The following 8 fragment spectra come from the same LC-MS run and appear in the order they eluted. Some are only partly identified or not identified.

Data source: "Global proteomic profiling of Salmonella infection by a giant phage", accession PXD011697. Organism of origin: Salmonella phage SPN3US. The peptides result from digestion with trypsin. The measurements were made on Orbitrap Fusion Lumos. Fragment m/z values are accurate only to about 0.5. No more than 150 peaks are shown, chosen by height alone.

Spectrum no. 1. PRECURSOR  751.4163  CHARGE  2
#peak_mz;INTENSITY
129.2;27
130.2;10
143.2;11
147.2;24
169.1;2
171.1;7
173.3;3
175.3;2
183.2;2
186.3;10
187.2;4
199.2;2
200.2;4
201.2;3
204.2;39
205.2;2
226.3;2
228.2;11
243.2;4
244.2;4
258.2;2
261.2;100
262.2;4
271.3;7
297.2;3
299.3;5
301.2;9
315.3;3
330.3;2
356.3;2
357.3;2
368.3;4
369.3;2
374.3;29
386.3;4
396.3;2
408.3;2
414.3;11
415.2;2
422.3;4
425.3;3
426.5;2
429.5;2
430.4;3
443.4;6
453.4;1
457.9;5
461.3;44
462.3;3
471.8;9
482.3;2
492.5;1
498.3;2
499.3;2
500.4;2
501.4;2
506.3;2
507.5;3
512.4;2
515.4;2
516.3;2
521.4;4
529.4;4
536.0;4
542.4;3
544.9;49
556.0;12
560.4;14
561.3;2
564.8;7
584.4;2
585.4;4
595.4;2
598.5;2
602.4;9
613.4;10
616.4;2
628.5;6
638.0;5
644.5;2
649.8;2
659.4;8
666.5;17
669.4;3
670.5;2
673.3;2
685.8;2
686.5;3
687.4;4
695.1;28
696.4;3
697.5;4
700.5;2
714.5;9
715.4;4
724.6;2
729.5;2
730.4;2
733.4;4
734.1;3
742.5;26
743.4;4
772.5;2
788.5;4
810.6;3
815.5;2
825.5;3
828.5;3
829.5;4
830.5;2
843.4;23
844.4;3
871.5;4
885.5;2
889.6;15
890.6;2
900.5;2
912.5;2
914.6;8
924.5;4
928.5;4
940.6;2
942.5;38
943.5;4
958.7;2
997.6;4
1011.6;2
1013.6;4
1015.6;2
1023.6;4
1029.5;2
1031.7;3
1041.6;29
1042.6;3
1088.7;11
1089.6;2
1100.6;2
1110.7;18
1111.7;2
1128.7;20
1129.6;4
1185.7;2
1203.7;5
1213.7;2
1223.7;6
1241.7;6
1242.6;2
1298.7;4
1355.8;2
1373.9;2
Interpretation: LGGADGK[+14.0157]TEVVSIGGK, fairly confident
Modified residues: methylation on K7
Mass error: +2.2 ppm
Share of listed intensity explained: 76%
Neutral mass: 1500.818 Da
Explained peaks: 147.2 is y1 | 204.2 is y2 | 261.2 is y3 | 374.3 is y4 | 461.3 is y5 | 560.4 is y6 | 659.4 is y7 | 788.5 is y8 | 889.6 is y9 | 1031.7 is y10 | 1088.7 is y11 | 544.9 is y11^2+ | 1203.7 is y12 | 602.4 is y12^2+ | 666.5 is y14^2+ | 695.1 is y15^2+ | 171.1 is b2 | 228.2 is b3 | 299.3 is b4 | 414.3 is b5 | 613.4 is b7 | 714.5 is b8 | 843.4 is b9 | 942.5 is b10 | 471.8 is b10^2+ | 1041.6 is b11 | 1128.7 is b12 | 1241.7 is b13 | 1298.7 is b14 | 1355.8 is b15 | 129.2 is y1-18 | 186.3 is y2-18 | 243.2 is y3-18 | 542.4 is y6-18 | 871.5 is y9-18 | 595.4 is b7-18 | 696.4 is b8-18 | 697.5 is b8-17 | 825.5 is b9-18 | 924.5 is b10-18 | 1023.6 is b11-18 | 1110.7 is b12-18 | 1223.7 is b13-18 | 143.2 is a2 | 200.2 is a3 | 271.3 is a4 | 386.3 is a5 | 585.4 is a7 | 815.5 is a9 | 914.6 is a10 | 1213.7 is a13 | 742.5 is precursor-18^2+ | 415.2 is b5 isotope | 462.3 is y5 isotope | 561.3 is y6 isotope | 715.4 is b8 isotope | 844.4 is b9 isotope | 890.6 is y9 isotope | 943.5 is b10 isotope | 1042.6 is b11 isotope | 1089.6 is y11 isotope | 1129.6 is b12 isotope | 1242.6 is b13 isotope

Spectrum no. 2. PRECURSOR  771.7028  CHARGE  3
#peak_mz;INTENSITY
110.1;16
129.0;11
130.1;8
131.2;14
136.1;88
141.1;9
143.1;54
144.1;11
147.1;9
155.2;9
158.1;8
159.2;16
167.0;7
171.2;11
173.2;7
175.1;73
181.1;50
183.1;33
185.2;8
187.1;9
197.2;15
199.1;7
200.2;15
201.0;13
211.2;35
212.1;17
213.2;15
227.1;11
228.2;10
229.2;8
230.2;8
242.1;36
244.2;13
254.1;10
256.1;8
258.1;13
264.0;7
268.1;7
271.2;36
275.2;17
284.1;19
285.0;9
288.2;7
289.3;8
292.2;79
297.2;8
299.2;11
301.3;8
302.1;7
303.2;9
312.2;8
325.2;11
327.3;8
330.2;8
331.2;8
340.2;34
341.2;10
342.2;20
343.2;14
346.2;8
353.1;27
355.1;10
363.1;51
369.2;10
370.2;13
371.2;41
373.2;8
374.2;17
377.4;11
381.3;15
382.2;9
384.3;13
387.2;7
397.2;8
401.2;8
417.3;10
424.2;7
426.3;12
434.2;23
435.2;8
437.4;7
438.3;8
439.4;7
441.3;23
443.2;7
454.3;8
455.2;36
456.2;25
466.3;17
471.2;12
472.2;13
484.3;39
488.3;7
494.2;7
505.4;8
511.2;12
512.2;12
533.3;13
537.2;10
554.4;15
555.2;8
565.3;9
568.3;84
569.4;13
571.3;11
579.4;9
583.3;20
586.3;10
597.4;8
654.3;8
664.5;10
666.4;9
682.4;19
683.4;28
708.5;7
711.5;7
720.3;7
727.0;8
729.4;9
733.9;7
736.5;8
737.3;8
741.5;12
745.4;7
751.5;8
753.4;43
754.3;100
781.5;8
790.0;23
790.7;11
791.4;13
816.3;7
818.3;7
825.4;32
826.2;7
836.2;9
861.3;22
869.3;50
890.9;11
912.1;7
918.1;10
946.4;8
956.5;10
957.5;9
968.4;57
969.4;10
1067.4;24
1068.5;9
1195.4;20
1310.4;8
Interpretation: YQAAVMPLEDGAVVDAN[+0.9840]GHAQR, fairly confident
Modified residues: deamidation on N17
Mass error: +0.4 ppm
Share of listed intensity explained: 34%
Protein's organism: Salmonella phage
Neutral mass: 2312.087 Da
Explained peaks: 175.1 is y1 | 303.2 is y2 | 374.2 is y3 | 511.2 is y4 | 256.1 is y4^2+ | 568.3 is y5 | 683.4 is y6 | 754.3 is y7 | 869.3 is y8 | 968.4 is y9 | 1067.4 is y10 | 720.3 is y14^2+ | 825.4 is y16^2+ | 890.9 is y17^2+ | 292.2 is b2 | 363.1 is b3 | 434.2 is b4 | 533.3 is b5 | 158.1 is y1-17 | 494.2 is y4-17 | 264.0 is a2 | 110.1 is imm. H | 136.1 is imm. Y | 569.4 is y5 isotope | 969.4 is y9 isotope | 1068.5 is y10 isotope

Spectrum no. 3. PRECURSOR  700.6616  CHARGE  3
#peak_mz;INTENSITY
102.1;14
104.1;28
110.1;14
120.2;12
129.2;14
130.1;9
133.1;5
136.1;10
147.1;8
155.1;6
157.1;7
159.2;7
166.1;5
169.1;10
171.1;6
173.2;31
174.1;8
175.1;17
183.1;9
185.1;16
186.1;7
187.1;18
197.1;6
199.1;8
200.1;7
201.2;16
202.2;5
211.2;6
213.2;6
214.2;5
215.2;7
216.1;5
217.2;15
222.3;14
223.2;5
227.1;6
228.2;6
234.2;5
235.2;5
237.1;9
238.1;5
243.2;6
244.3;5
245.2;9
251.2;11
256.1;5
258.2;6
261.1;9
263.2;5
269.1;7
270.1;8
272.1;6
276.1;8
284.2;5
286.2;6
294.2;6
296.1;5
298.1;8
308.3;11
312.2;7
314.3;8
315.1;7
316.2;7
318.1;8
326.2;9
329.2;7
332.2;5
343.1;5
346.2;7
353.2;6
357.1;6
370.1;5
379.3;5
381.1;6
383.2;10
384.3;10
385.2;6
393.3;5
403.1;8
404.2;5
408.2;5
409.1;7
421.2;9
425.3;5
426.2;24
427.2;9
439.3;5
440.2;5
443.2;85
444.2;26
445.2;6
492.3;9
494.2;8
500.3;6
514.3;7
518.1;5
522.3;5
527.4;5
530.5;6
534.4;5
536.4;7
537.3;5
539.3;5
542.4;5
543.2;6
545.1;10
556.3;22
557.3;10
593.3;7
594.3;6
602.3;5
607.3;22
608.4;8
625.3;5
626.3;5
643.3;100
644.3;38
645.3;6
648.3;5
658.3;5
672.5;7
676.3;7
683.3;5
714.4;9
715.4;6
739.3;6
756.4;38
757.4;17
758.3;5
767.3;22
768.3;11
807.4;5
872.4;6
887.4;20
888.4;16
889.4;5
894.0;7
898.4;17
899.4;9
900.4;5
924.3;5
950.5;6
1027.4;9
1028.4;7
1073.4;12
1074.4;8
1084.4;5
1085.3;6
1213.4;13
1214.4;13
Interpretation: IHGLADC[+57.0215]MQ[+0.9840]GEMISLPGNR, fairly confident
Modified residues: carbamidomethylation on C7 and deamidation on Q9
Mass error: +1.5 ppm
Share of listed intensity explained: 45%
Neutral mass: 2098.963 Da
Explained peaks: 175.1 is y1 | 346.2 is y3 | 443.2 is y4 | 222.3 is y4^2+ | 556.3 is y5 | 643.3 is y6 | 756.4 is y7 | 887.4 is y8 | 1073.4 is y10 | 251.2 is b2 | 308.3 is b3 | 421.2 is b4 | 492.3 is b5 | 767.3 is b7 | 898.4 is b8 | 1027.4 is b9 | 1084.4 is b10 | 1213.4 is b11 | 272.1 is y2-17 | 426.2 is y4-17 | 539.3 is y5-17 | 625.3 is y6-18 | 626.3 is y6-17 | 607.3 is b6 or b11^2+ | 104.1 is imm. M | 110.1 is imm. H | 427.2 is y4-17 isotope | 444.2 is y4 isotope | 557.3 is y5 isotope | 644.3 is y6 isotope | 757.4 is y7 isotope | 768.3 is b7 isotope | 899.4 is b8 isotope | 1028.4 is b9 isotope | 1074.4 is y10 isotope | 1214.4 is b11 isotope

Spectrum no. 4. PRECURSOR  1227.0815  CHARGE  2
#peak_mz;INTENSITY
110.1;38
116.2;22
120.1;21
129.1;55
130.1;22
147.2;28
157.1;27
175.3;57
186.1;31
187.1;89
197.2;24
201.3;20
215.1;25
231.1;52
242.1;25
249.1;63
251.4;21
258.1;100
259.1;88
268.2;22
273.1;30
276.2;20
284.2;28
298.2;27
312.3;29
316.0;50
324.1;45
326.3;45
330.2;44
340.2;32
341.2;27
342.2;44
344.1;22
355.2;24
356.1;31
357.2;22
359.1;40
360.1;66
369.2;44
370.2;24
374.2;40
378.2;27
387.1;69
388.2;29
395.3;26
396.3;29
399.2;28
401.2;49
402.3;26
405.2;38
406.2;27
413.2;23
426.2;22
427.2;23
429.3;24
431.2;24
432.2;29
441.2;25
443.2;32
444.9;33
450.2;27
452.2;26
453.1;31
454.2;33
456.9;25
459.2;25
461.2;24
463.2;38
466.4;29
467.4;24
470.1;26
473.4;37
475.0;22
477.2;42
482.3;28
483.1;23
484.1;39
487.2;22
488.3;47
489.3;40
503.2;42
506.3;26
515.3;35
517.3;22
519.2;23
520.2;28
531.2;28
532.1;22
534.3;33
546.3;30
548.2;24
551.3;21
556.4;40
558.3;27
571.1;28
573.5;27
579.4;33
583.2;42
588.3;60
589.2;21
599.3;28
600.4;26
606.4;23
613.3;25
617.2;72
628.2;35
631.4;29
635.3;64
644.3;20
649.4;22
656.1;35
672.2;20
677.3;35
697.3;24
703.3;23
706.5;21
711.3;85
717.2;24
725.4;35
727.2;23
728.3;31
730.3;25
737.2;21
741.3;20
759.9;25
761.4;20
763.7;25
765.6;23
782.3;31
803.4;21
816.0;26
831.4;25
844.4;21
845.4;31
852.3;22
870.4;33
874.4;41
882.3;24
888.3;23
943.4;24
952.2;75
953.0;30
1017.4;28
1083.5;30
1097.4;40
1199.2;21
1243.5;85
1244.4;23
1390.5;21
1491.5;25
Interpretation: AGEEFTIDVTFPEE[+14.0157]YHAENLK, leaning; or AGEEFTIDVTFPE[+14.0157]EYHAENLK, doubtful; or AGEEFTIDVTFPEEYHAE[+14.0157]NLK, doubtful
Same sequence; the site is what is uncertain.
Neutral mass: 2452.148 Da
Explained peaks, assuming the first: 147.2 is y1 | 374.2 is y3 | 503.2 is y4 | 711.3 is y6 | 874.4 is y7 | 1017.4 is y8 | 1243.5 is y10 | 1390.5 is y11 | 258.1 is b3 | 387.1 is b4 | 534.3 is b5 | 635.3 is b6 | 617.2 is b6-18 | 730.3 is b7-18 | 845.4 is b8-18 | 506.3 is a5 | 129.1 is b2 or y1-18 | 110.1 is imm. H | 120.1 is imm. F | 1244.4 is y10 isotope

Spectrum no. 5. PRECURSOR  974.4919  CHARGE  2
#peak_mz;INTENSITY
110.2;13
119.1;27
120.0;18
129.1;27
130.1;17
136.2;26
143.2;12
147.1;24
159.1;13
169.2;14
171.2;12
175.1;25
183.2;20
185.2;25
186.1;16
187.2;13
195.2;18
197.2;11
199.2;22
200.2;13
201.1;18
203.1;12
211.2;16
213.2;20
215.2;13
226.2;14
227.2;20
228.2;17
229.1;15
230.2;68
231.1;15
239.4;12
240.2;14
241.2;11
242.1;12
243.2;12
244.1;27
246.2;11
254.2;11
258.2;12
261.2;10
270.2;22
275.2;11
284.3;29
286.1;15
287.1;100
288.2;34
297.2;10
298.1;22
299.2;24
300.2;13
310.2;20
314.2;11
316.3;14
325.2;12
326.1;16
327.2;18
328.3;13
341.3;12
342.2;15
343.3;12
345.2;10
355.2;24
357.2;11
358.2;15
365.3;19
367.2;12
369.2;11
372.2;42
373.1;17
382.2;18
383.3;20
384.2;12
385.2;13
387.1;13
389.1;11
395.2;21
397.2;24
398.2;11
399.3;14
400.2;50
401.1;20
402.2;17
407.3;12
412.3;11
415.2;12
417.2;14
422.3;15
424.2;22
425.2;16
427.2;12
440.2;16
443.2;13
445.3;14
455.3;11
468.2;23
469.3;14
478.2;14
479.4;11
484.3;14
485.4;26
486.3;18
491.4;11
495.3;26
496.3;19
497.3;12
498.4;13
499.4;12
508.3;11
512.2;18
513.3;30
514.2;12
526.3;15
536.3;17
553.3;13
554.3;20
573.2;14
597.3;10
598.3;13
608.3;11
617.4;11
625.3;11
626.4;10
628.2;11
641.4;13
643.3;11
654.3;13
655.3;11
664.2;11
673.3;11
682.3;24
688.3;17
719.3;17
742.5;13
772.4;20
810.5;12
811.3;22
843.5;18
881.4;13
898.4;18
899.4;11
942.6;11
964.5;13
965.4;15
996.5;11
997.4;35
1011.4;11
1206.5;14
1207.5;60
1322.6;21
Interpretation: TQGLLLDPIWEQ[+0.9840]ENYK, leaning; or TQGLLLDPIWEQEN[+0.9840]YK, doubtful
Same sequence; the site is what is uncertain.
Protein's organism: Salmonella phage
Neutral mass: 1946.969 Da
Explained peaks, assuming the first: 147.1 is y1 | 310.2 is y2 | 424.2 is y3 | 553.3 is y4 | 682.3 is y5 | 811.3 is y6 | 997.4 is y7 | 1207.5 is y9 | 1322.6 is y10 | 230.2 is b2 | 287.1 is b3 | 400.2 is b4 | 513.3 is b5 | 626.4 is b6 | 129.1 is y1-18 | 536.3 is y4-17 | 382.2 is b4-18 | 495.3 is b5-18 | 608.3 is b6-18 | 372.2 is a4 | 965.4 is precursor-18^2+ | 136.2 is imm. Y | 159.1 is imm. W | 514.2 is b5 isotope

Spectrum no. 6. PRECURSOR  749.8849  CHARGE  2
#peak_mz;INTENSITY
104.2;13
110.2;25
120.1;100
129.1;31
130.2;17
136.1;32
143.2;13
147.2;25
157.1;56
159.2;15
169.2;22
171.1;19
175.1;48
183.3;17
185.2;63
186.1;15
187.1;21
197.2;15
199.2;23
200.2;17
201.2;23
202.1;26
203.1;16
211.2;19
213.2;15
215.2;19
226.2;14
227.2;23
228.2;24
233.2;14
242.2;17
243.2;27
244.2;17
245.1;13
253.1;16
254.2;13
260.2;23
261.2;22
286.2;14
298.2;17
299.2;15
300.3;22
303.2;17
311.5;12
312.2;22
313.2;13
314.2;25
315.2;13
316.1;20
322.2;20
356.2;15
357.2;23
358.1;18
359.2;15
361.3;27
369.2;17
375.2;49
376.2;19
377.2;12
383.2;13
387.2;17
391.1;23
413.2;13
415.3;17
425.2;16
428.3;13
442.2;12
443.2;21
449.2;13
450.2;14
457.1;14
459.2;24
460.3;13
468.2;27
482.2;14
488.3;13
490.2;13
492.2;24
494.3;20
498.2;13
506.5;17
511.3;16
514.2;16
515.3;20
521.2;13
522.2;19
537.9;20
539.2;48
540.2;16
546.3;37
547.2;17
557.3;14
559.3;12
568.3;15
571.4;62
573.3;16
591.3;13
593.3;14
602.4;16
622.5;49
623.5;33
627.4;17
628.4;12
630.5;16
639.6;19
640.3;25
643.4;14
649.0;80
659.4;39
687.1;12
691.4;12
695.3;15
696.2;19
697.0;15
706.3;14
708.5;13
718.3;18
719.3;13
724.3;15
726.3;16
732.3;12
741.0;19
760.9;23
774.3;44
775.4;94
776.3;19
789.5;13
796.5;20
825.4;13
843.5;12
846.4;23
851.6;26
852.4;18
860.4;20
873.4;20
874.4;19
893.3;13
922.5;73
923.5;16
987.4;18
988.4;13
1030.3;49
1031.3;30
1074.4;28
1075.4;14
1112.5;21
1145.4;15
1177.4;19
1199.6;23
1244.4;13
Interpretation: SDPSW[+3.9949]FGFPITLK, fairly confident
Modified residues: oxidation to kynurenine on W5
Mass error: +3.2 ppm
Share of listed intensity explained: 25%
Neutral mass: 1497.755 Da
Explained peaks: 147.2 is y1 | 260.2 is y2 | 361.3 is y3 | 571.4 is y5 | 718.3 is y6 | 775.4 is y7 | 922.5 is y8 | 1112.5 is y9 | 1199.6 is y10 | 649.0 is y11^2+ | 300.3 is b3 | 387.2 is b4 | 724.3 is b6 | 129.1 is y1-18 | 185.2 is b2-18 | 175.1 is a2 | 706.3 is b6-18 or y12^2+ | 741.0 is precursor-18^2+ | 120.1 is imm. F | 776.3 is y7 isotope | 923.5 is y8 isotope

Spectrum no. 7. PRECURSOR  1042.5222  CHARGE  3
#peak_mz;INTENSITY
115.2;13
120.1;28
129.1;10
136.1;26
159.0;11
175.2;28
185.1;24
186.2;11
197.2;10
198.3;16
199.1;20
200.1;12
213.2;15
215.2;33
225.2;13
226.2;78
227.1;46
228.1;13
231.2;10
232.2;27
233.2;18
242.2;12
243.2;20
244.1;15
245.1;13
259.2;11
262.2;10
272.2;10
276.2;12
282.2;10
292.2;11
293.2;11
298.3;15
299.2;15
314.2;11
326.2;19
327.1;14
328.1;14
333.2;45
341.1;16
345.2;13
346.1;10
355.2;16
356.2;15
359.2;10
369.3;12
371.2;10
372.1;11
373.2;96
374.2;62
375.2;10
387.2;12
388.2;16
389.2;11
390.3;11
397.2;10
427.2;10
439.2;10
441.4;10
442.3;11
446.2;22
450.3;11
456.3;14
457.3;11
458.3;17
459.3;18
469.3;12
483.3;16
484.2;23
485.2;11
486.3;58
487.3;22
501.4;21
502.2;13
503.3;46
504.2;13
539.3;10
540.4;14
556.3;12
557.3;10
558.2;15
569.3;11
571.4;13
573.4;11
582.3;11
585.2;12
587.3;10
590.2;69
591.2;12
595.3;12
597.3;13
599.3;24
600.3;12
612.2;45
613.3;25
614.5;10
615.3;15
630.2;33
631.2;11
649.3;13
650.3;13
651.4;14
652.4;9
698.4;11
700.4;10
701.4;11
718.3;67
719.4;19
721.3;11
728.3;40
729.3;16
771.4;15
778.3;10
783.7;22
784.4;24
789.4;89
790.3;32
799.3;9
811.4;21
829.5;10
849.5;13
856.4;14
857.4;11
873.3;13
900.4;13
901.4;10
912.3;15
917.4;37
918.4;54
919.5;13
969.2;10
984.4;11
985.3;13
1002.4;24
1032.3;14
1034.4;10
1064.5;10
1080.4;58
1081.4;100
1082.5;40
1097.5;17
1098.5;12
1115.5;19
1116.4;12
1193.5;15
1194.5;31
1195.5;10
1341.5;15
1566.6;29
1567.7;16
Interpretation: ELGSNEPFQLLETTPQ[+0.9840]FIYQAQSGLTGR, tentative; or ELGSNEPFQLLETTPQFIYQ[+0.9840]AQSGLTGR, doubtful
Same sequence; the site is what is uncertain.
Neutral mass: 3124.545 Da
Explained peaks, assuming the first: 175.2 is y1 | 232.2 is y2 | 333.2 is y3 | 446.2 is y4 | 503.3 is y5 | 590.2 is y6 | 718.3 is y7 | 789.4 is y8 | 917.4 is y9 | 1080.4 is y10 | 1193.5 is y11 | 1566.6 is y14 | 243.2 is b2 | 387.2 is b4 | 630.2 is b6 | 1002.4 is b9 | 1115.5 is b10 | 486.3 is y5-17 | 900.4 is y9-17 | 612.2 is b6-18 | 984.4 is b9-18 | 1097.5 is b10-18 | 215.2 is a2 | 771.4 is y8-18 or b14-18^2+ | 120.1 is imm. F | 136.1 is imm. Y | 487.3 is y5-17 isotope | 504.2 is y5 isotope | 591.2 is y6 isotope | 631.2 is b6 isotope | 719.4 is y7 isotope | 790.3 is y8 isotope | 1116.4 is b10 isotope | 1567.7 is y14 isotope

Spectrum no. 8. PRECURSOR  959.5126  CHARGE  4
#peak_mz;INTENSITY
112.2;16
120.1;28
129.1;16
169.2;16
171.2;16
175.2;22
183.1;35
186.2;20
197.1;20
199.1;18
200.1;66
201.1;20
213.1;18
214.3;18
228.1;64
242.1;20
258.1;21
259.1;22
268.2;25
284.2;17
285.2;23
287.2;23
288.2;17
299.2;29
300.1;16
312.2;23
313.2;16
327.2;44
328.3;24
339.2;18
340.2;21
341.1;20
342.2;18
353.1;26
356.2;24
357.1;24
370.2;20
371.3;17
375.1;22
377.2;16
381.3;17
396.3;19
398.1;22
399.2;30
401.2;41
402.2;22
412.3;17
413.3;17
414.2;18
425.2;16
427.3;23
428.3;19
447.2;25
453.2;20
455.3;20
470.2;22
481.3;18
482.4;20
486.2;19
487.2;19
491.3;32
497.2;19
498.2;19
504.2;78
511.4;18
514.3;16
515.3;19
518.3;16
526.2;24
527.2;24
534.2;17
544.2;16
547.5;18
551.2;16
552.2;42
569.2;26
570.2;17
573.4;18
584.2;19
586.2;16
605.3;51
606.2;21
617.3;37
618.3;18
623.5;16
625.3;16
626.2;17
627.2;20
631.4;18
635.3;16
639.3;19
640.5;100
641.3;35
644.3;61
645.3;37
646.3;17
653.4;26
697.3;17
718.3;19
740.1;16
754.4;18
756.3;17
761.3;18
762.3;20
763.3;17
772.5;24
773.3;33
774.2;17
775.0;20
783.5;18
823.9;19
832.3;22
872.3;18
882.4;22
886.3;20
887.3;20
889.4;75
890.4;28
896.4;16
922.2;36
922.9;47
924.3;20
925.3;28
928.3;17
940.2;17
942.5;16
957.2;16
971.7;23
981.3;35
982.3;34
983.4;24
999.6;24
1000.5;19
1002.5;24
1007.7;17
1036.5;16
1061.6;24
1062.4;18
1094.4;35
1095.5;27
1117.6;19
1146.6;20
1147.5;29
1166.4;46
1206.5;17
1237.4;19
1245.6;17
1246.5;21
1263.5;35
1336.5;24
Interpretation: [+26.0157]-VAALHDQYGINAAQSAQEVAQVADIVFGAVKPGIMVK, tentative
Neutral mass: 3834.021 Da
Explained peaks: 377.2 is y3 | 644.3 is y6 | 772.5 is y7 | 942.5 is y9 | 999.6 is y10 | 1146.6 is y11 | 1245.6 is y12 | 922.2 is y18^2+ | 971.7 is y19^2+ | 197.1 is b2 | 268.2 is b3 | 518.3 is b5 | 761.3 is b7 | 924.3 is b8 | 981.3 is b9 | 491.3 is b9^2+ | 1094.4 is b10 | 640.5 is b12^2+ | 783.5 is b15^2+ | 228.1 is y2-18 | 381.3 is b4 or b7^2+ | 120.1 is imm. F | 1000.5 is y10 isotope | 1095.5 is b10 isotope